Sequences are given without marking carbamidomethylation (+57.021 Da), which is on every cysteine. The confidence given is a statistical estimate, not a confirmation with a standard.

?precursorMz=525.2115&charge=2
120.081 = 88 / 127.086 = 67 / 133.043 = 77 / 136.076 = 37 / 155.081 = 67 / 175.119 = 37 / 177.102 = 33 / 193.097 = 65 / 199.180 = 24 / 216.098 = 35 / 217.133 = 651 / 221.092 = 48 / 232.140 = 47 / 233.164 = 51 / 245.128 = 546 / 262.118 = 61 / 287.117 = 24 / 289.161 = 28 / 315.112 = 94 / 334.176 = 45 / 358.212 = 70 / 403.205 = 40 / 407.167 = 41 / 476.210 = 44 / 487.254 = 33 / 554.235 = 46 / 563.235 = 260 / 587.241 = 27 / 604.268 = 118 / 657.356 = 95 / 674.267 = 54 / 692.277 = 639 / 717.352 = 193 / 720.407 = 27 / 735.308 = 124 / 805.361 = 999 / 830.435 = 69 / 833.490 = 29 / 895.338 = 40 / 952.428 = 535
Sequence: GPCPDGHFY - possible
Peak annotations:
y4 2+	262.118
y6	735.308
y7	895.338
b2	155.081
b3	315.112
a2	127.086
a3	287.117
immonium F	120.081
immonium C(cam)	133.043
immonium Y	136.076

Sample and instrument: Sample organism: Homo sapiens. Cleaved with trypsin. Peptides were fragmented with HCD and the spectra were recorded on Orbitrap Fusion Lumos.